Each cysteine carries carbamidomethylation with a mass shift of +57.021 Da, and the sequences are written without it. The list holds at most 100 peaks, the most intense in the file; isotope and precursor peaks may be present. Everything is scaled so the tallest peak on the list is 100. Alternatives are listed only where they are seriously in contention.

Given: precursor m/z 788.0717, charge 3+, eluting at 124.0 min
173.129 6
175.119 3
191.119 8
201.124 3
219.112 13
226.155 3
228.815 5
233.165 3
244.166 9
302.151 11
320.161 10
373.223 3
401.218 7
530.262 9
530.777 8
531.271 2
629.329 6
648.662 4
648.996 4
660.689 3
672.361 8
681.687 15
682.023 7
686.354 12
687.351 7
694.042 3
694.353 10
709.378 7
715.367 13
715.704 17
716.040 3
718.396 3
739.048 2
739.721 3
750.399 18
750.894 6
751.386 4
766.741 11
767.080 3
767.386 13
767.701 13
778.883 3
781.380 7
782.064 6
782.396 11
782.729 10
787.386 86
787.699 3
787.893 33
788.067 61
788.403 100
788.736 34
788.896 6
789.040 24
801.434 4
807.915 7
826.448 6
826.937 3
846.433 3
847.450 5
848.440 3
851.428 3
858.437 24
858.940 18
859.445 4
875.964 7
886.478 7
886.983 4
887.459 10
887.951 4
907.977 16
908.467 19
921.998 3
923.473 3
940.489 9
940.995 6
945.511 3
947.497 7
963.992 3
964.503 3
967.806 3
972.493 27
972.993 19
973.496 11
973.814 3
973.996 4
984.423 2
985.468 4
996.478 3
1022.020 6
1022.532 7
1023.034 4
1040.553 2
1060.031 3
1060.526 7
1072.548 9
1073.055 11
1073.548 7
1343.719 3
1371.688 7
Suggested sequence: FATVEVTDKPVDEALREAM(ox)PK
P(correct): 0.99
Precursor error: +2.0 ppm | Share of listed intensity explained: 63% | Bonds covered: 12 of 20 | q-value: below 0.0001 | Taxon: Mus musculus | Order not shown by the fragments: P10-D12, E13-R16, E17-M19, P20-K21
Matched peaks: 173.129 = int. TV-28 | 191.119 = a2 | 201.124 = int. TV | 219.112 = b2 | 226.155 = y2-18 | 244.166 = y2 | 302.151 = b3-18 | 320.161 = b3 | 401.218 = b4-18 | 530.262 = b5-18 | 530.777 = y9^2 | 629.329 = b6-18 | 681.687 = y18^3 | 682.023 = y18^3 iso1 | 686.354 = y12^2 | 715.367 = y19^3 | 715.704 = y19^3 iso1 | 716.040 = y19^3 iso2 | 718.396 = y13-64^2 | 739.048 = y20^3 | 750.399 = y13^2 | 750.894 = y13^2 iso1 | 766.741 = prec-64^3 | 767.080 = prec-64^3 iso1 | 782.064 = prec-18^3 | 782.396 = prec-17^3 | 782.729 = prec-17^3 iso1 | 788.067 = prec^3 | 788.403 = prec^3 iso1 | 788.736 = prec^3 iso2 | 807.915 = y14^2 | 858.437 = y15^2 | 858.940 = y15^2 iso1 | 859.445 = y15^2 iso2 | 886.478 = b16^2 | 886.983 = b16^2 iso1 | 907.977 = y16^2 | 940.489 = y17-64^2 | 940.995 = y17-64^2 iso1 | 963.992 = y17-17^2 | 972.493 = y17^2 | 972.993 = y17^2 iso1 | 973.496 = y17^2 iso2 | 973.996 = y17^2 iso3 | 1022.020 = y18^2 | 1040.553 = y19-64^2 | 1060.031 = b19^2 | 1060.526 = y9 | 1072.548 = y19^2 | 1073.055 = y19^2 iso1 | 1073.548 = y19^2 iso2 | 1371.688 = y12

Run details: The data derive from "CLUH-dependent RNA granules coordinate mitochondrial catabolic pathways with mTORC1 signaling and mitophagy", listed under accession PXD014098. Sample: Mus musculus. Sample details: material: primary hepatocytes; genotype: liver-specific Cluh knockout. The protease used was trypsin. Acquired on Q Exactive with HCD.